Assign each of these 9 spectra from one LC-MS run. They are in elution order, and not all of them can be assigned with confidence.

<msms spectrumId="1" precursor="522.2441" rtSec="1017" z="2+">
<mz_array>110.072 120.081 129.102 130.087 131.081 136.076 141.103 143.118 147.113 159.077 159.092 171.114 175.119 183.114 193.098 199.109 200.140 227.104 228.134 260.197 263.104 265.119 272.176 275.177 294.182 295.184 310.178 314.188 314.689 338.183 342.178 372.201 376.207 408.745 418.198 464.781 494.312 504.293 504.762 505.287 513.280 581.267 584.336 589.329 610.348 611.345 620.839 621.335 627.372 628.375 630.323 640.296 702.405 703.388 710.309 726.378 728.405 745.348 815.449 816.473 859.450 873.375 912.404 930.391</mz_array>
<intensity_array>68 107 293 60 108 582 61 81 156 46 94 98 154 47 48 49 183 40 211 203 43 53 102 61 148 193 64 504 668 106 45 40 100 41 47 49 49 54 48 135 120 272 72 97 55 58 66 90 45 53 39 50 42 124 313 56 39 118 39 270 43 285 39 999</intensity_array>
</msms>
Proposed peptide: IGYENEYR
Est. probability: 99%
Theoretical neutral mass: 1042.4720 Da
Backbone bonds with an ion: 6 of 7
Order taken from the database: N5-E6
Peak identities: 136.08 = immonium Y, 143.12 = a2+, 171.11 = b2+, 175.12 = y1+, 338.18 = y2+, 581.27 = y4+, 710.31 = y5+, 873.38 = y6+, 930.39 = y7+

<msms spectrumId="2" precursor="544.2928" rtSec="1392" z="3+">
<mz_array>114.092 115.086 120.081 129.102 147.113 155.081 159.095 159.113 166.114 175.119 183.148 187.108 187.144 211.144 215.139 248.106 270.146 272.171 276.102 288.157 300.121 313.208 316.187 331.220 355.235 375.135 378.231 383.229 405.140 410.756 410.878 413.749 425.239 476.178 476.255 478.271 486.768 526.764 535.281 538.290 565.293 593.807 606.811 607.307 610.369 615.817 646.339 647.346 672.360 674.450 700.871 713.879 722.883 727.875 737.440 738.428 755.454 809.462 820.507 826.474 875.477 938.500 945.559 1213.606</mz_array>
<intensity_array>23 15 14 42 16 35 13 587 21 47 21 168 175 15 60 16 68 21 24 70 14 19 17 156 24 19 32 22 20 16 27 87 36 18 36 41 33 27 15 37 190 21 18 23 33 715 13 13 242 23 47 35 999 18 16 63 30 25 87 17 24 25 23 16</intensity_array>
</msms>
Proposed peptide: SVTITC[+71.0371]EAPLVDRR
Est. probability: 90%
Peak identities: 159.11 = a2+, 166.11 = y2++, 175.12 = y1+, 183.15 = int(PL-CO), 187.11 = b2+, 187.14 = int(TI-CO), 211.14 = int(PL), 215.14 = int(TI), 248.11 = int(TC[+71.0371]-CO), 270.15 = b3-H2O+, 276.10 = int(TC[+71.0371]), 288.16 = b3+, 313.21 = y2-H2O+, 316.19 = int(TIT), 331.22 = y2+, 375.14 = int(C[+71.0371]EA), 378.23 = y6++, 383.23 = b4-H2O+, 413.75 = y7++, 425.24 = int(PLVD), 478.27 = y8++, 538.29 = parent-H2O+++, 565.29 = y9++, 606.81 = y10-H2O++, 607.31 = y10-NH3++, 615.82 = y10++, 672.36 = y11++, 713.88 = y12-H2O++, 722.88 = y12++, 737.44 = y6-H2O+, 738.43 = y6-NH3+, 755.45 = y6+, 809.46 = y7-NH3+, 938.50 = y8-NH3+, 1213.61 = y10-NH3+

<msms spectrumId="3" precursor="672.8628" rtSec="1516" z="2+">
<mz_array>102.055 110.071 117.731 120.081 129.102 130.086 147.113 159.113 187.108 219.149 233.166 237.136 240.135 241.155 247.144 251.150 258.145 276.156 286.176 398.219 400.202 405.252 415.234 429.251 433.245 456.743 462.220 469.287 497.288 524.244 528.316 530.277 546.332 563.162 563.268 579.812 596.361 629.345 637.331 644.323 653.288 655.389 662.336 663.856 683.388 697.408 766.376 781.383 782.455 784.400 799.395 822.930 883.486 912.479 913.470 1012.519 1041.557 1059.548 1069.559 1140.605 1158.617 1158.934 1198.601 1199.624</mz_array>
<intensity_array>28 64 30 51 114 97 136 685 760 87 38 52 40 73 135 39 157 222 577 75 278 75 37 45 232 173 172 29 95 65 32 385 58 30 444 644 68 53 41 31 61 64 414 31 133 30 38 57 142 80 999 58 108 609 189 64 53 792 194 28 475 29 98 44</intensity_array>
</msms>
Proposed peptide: SVVFLHVTGEEK
Est. probability: 99%
Theoretical neutral mass: 1343.7085 Da
Backbone bonds with an ion: 10 of 11
Order taken from the database: G9-E10
Peak identities: 102.06 = immonium E, 110.07 = immonium H, 120.08 = immonium F, 129.10 = y1-H2O+, 130.09 = y1-NH3+, 147.11 = y1+, 159.11 = a2+, 187.11 = b2+, 219.15 = int(VF-CO), 237.14 = int(HV), 247.14 = int(VF), 251.15 = int(LH), 258.15 = y2-H2O+, 276.16 = y2+, 286.18 = b3+, 398.22 = int(FLH), 400.20 = y7++, 405.25 = a4+, 415.23 = b4-H2O+, 433.25 = b4+, 456.74 = y8++, 462.22 = y4+, 497.29 = int(VFLH), 528.32 = b5-H2O+, 530.28 = y9++, 546.33 = b5+, 563.27 = y5+, 579.81 = y10++, 629.35 = y11++, 644.32 = y6-H2O+, 655.39 = a6+, 662.34 = y6+, 663.86 = parent-H2O++, 683.39 = b6+, 781.38 = y7-H2O+, 782.46 = b7+, 799.40 = y7+, 912.48 = y8+, 1059.55 = y9+, 1069.56 = b10+, 1140.61 = y10-H2O+, 1158.62 = y10+, 1198.60 = b11+

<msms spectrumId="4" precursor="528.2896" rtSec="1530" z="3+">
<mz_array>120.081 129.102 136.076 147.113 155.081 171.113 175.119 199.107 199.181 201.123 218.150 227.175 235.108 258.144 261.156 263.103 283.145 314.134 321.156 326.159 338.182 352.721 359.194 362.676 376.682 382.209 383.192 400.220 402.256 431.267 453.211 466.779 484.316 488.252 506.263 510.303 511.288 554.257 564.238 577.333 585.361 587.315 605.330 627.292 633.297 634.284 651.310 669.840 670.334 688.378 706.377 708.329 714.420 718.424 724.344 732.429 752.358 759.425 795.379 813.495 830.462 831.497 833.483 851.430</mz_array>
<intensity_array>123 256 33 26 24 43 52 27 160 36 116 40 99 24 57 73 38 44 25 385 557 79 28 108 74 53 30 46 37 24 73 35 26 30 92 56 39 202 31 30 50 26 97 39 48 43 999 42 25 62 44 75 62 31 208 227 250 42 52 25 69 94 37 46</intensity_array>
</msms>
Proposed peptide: LIKETFVTPTDYR
Est. probability: 99%
Theoretical neutral mass: 1581.8403 Da
Backbone bonds with an ion: 10 of 12
Order taken from the database: K3-E4
Peak identities: 120.08 = immonium F, 136.08 = immonium Y, 171.11 = int(TP-CO), 175.12 = y1+, 199.11 = int(TP), 199.18 = a2+, 201.12 = int(VT), 227.18 = b2+, 258.14 = int(KE), 314.13 = int(PTD), 321.16 = y2-NH3+, 326.16 = y5++, 338.18 = y2+, 359.19 = int(KET), 376.68 = y6++, 453.21 = y3+, 466.78 = b8++, 484.32 = b4+, 506.26 = int(KETF), 554.26 = y4+, 585.36 = b5+, 633.30 = y5-H2O+, 634.28 = y5-NH3+, 651.31 = y5+, 669.84 = y11-H2O++, 670.33 = y11-NH3++, 714.42 = b6-H2O+, 732.43 = b6+, 752.36 = y6+, 813.50 = b7-H2O+, 831.50 = b7+, 851.43 = y7+

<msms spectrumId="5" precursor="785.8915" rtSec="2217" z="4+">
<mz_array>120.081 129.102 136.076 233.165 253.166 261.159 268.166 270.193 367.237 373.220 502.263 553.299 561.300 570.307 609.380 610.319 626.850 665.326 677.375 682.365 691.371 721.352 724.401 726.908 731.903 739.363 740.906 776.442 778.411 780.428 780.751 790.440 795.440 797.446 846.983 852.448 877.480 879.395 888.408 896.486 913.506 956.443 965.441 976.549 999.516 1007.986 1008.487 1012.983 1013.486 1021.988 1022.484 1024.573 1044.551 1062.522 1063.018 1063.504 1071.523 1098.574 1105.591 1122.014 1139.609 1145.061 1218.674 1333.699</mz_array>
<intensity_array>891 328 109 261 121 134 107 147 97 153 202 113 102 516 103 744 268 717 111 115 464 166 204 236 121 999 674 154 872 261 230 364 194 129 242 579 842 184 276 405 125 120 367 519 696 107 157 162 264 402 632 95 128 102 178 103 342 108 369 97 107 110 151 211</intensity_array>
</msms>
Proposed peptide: EGGFQHNSDFKEQVTAPGLVFIEGGTFTK
Est. probability: 90%
Theoretical neutral mass: 3139.5251 Da
Backbone bonds with an ion: 8 of 28
Order taken from the database: E1-A16, P17-G18, G25-K29
Peak identities: 120.08 = immonium F, 129.10 = y1-H2O+, 268.17 = int(PGL), 367.24 = int(PGLV), 553.30 = y5+, 610.32 = y6+, 721.35 = y7-H2O+, 739.36 = y7+, 852.45 = y8+, 879.40 = b16-H2O++, 888.41 = b16++, 956.44 = b18-H2O++, 965.44 = b18++, 999.52 = y9+, 1012.98 = b19-H2O++, 1013.49 = b19-NH3++, 1021.99 = b19++, 1022.48 = b19++ isotope, 1062.52 = b20-H2O++, 1063.02 = b20-NH3++, 1071.52 = b20++, 1098.57 = y10+, 1145.06 = b21++
Probably co-isolated: LRPEIDATKDLEVVLYETPR, charge 3, m/z 786.43; its peaks: 270.19 = b2+, 373.22 = y3+, 502.26 = y4+, 665.33 = y5+, 724.40 = b6+, 778.41 = y6+, 795.44 = b7+, 877.48 = y7+, 896.49 = b8+, 976.55 = y8+, 1105.59 = y9+, 1139.61 = b10+, 1218.67 = y10+, 1333.70 = y11+

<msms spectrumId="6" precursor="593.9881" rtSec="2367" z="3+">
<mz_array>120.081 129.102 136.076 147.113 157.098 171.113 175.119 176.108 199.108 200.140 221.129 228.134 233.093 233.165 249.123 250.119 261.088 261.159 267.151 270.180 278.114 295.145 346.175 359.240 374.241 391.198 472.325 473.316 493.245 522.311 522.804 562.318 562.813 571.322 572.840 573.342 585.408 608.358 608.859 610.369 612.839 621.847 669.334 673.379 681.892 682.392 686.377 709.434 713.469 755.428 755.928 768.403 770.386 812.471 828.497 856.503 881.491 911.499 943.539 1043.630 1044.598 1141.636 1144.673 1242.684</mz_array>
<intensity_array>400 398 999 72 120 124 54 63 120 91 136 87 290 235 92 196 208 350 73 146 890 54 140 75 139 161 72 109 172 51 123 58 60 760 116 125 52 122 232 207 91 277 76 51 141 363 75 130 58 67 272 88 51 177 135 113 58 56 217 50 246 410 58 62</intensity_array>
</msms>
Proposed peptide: YNLFTPTSFVHVLNK
Est. probability: 99%
Theoretical neutral mass: 1778.9356 Da
Backbone bonds with an ion: 13 of 14
Order taken from the database: Y1-N2
Peak identities: 120.08 = immonium F, 129.10 = y1-H2O+, 136.08 = immonium Y, 147.11 = y1+, 171.11 = int(TP-CO), 199.11 = int(TP), 200.14 = int(NL-CO), 221.13 = int(FT-CO), 228.13 = int(NL), 249.12 = int(FT), 250.12 = a2+, 261.09 = b2-NH3+, 261.16 = y2+, 278.11 = b2+, 346.18 = int(FTP), 374.24 = y3+, 391.20 = b3+, 473.32 = y4+, 522.80 = y9++, 562.32 = y10-H2O++, 562.81 = y10-NH3++, 571.32 = y10++, 610.37 = y5+, 612.84 = y11-H2O++, 621.85 = y11++, 669.33 = int(PTSFVH), 686.38 = y12-H2O++, 709.43 = y6+, 856.50 = y7+, 943.54 = y8+, 1044.60 = y9+, 1141.64 = y10+, 1242.68 = y11+
Probably co-isolated: GVLFFATSKDQLLAIR, charge 3, m/z 593.68; its peaks: 157.10 = b2+, 175.12 = y1+, 270.18 = b3+, 359.24 = y3+, 472.33 = y4+, 585.41 = y5+, 713.47 = y6+, 828.50 = y7+, 1043.63 = y9+, 1144.67 = y10+

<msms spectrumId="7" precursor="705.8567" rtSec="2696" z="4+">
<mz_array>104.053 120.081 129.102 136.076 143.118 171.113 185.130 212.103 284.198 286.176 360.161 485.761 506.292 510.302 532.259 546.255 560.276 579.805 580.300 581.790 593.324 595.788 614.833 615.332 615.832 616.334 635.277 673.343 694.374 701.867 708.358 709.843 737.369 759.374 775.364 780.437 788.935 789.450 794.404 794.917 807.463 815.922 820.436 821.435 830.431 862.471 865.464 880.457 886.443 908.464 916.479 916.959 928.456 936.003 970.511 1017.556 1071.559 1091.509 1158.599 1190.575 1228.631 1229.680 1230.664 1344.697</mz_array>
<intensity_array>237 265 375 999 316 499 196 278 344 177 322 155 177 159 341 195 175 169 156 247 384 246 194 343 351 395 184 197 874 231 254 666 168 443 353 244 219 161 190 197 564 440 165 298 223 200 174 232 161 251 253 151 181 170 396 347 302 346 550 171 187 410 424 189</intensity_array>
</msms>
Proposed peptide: TPANTEKDAYVLDMISTYLTSGKSSK
Est. probability: 90%
Theoretical neutral mass: 2819.3899 Da
Backbone bonds with an ion: 12 of 25
Order taken from the database: T1-Y10, G22-K26
Peak identities: 104.05 = immonium M, 129.10 = y1-H2O+, 136.08 = immonium Y, 171.11 = a2+, 360.16 = int(LDM), 485.76 = y9++, 506.29 = y5+, 546.26 = b10++, 579.81 = y11++, 593.32 = y6+, 595.79 = b11++, 694.37 = y7+, 701.87 = y13++, 709.84 = b13++, 759.37 = y14++, 775.36 = b14++, 789.45 = y8-H2O+, 807.46 = y8+, 815.92 = y15++, 865.46 = y16++, 970.51 = y9+, 1071.56 = y10+, 1091.51 = b10+, 1158.60 = y11+, 1190.58 = b11+

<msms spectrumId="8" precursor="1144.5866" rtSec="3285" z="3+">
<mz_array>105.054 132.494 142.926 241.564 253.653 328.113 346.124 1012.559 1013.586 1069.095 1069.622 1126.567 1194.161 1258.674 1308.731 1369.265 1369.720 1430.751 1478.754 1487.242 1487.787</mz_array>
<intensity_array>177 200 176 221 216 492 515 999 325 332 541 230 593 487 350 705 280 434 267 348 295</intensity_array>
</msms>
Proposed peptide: DTEINDEVESYLPAINEILEGVDKEDLIKK
Est. probability: 60%
Peak identities: 328.11 = b3-H2O+, 346.12 = b3+, 1012.56 = y18++, 1069.10 = y19++, 1069.62 = y9-H2O+, 1194.16 = y21++, 1258.67 = y22++, 1478.75 = y26-NH3++, 1487.24 = y26++

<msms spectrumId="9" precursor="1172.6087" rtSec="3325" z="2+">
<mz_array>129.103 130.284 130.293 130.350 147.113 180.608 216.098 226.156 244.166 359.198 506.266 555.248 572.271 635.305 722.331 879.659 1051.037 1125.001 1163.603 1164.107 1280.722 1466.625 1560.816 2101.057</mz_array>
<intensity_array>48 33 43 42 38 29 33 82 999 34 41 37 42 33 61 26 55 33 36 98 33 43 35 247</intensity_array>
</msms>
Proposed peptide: TNLNELVNLLRDNLSEFDPK
Est. probability: 99%
Theoretical neutral mass: 2343.2070 Da
Backbone bonds with an ion: 10 of 19
Order taken from the database: T1-N2, L3-E5, L6-V7, N8-R11, D12-L14
Peak identities: 129.10 = y1-H2O+, 147.11 = y1+, 216.10 = b2+, 226.16 = y2-H2O+, 244.17 = y2+, 359.20 = y3+, 506.27 = y4+, 555.25 = b5-NH3+, 572.27 = b5+, 635.31 = y5+, 722.33 = y6+, 1051.04 = b18++, 1163.60 = parent-H2O++, 1164.11 = parent-NH3++, 1280.72 = b11+, 1560.82 = y13+, 2101.06 = b18+

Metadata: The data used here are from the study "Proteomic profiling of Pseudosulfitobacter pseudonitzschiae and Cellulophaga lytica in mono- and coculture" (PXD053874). The study covers Cellulophaga lytica and Pseudosulfitobacter pseudonitzschiae. Sample details: material: cells from agar colonies; medium: RMAR agar (1.2% agar). Enzyme: trypsin. The measurements used Orbitrap Exploris 480 as the mass spectrometer and HCD for fragmentation.